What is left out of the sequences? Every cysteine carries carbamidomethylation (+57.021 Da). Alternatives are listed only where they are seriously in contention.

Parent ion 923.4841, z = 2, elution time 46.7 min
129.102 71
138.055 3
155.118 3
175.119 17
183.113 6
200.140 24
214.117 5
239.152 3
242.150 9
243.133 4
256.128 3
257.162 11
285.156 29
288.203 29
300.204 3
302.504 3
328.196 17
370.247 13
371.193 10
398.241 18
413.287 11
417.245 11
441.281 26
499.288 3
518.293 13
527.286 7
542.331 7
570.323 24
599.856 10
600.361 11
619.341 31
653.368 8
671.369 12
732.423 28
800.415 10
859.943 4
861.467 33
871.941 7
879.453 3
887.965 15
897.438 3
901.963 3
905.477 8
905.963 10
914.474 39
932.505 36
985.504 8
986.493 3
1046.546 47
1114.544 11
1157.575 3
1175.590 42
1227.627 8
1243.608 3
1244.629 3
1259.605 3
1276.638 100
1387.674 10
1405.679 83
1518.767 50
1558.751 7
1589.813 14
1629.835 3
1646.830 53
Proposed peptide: AKGALETENAELTTELR
Confidence: very strong
Explained intensity: 77%; Bond coverage: 16 of 16; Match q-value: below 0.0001; Order not shown by the fragments: none
Peak annotations:
175.119,y1+
288.203,y2+
417.245,y3+
518.293,y4+
619.341,y5+
732.423,y6+
861.467,y7+
932.505,y8+
1046.546,y9+
1175.590,y10+
1276.638,y11+
1405.679,y12+
1518.767,y13+
1589.813,y14+
1646.830,y15+
887.965,y16++
200.140,b2+
257.162,b3+
328.196,b4+
441.281,b5+
570.323,b6+
671.369,b7+
800.415,b8+
985.504,b10+
1114.544,b11+
1227.627,b12+
1558.751,b15+
1157.575,y10-H2O+
1259.605,y11-NH3+
1387.674,y12-H2O+
879.453,y16-NH3++
183.113,b2-NH3+
239.152,b3-H2O+
653.368,b7-H2O+
897.438,b9-NH3+
300.204,a4+
413.287,a5+
542.331,a6+
242.150,GAL internal
243.133,LE internal
370.247,KGAL internal
371.193,GALE internal

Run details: Source species: Nasonia vitripennis. The protease here was trypsin. These spectra were measured on Q Exactive HF.